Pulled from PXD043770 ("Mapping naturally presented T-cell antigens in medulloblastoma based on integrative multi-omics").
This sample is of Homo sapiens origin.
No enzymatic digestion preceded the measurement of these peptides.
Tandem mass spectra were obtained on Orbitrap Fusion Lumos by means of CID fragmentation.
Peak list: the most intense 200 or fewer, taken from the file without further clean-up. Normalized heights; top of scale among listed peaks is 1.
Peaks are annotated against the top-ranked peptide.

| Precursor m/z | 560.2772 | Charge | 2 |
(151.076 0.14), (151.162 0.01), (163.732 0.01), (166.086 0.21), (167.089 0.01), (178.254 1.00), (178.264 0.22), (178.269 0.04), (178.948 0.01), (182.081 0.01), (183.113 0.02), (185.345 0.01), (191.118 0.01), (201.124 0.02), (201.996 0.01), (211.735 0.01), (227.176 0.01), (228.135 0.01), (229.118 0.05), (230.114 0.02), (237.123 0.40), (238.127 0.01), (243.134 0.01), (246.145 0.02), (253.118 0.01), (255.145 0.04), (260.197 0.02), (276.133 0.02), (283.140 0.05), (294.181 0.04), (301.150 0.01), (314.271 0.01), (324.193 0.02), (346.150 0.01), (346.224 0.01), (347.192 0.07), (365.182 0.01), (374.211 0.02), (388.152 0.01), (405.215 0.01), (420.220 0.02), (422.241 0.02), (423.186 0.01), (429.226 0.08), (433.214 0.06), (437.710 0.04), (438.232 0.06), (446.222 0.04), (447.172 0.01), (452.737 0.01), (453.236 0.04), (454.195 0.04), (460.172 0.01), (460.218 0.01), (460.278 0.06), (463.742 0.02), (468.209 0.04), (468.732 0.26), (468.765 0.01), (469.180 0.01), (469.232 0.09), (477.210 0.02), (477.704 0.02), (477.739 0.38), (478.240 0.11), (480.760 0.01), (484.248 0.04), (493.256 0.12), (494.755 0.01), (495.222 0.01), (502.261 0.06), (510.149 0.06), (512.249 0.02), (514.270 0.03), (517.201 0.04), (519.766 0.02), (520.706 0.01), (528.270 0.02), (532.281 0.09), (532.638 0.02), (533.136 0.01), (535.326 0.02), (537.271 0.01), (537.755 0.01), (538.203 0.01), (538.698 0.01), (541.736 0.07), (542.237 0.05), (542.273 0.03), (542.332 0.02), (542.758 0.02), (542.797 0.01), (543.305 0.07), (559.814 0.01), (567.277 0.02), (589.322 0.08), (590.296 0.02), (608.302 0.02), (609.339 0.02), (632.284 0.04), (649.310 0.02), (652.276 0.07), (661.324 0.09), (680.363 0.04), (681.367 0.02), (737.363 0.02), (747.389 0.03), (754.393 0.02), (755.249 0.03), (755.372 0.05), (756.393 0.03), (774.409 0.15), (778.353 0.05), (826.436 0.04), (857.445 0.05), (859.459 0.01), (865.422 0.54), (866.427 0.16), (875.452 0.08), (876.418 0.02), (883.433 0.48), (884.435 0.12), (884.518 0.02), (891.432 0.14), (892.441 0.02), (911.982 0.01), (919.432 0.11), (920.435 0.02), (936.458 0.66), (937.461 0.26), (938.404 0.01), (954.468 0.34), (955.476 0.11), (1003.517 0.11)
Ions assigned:
166.09,y(1)
237.12,y(2)
365.18,y(3)
512.25,y(4)
649.31,y(5)
778.35,y(6)
891.43,y(7)
446.22,y(7)++
229.12,b(2)
608.30,b(5)
755.37,b(6)
883.43,b(7)
954.47,b(8)
477.74,b(8)++
495.22,y(4)-NH3
632.28,y(5)-NH3
437.71,y(7)-NH3++
324.19,b(3)-H2O
453.24,b(4)-H2O
590.30,b(5)-H2O
737.36,b(6)-H2O
865.42,b(7)-H2O
433.21,b(7)-H2O++
936.46,b(8)-H2O
468.73,b(8)-H2O++
201.12,a(2)
243.13,int(LE)
276.13,int(FQ)
542.24,int(EHFQ)
167.09,y(1) 13C
238.13,y(2) 13C
469.23,b(8)-H2O++ 13C
478.24,b(8)++ 13C
866.43,b(7)-H2O 13C
884.44,b(7) 13C
892.44,y(7) 13C
937.46,b(8)-H2O 13C
955.48,b(8) 13C
Proposed peptides:
1. EVLEHFQAF	near certain
Monoisotopic mass: 1118.5397 Da; Bond coverage: 7 of 8; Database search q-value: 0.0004; Source protein: Phosphatidylinositol 3,4,5-trisphosphate-dependent Rac exchanger 1 protein (PREX1, Q8TCU6); Taxon: Homo sapiens; Neutral mass: 1118.540 Da; Residues the ladder does not order: E1-V2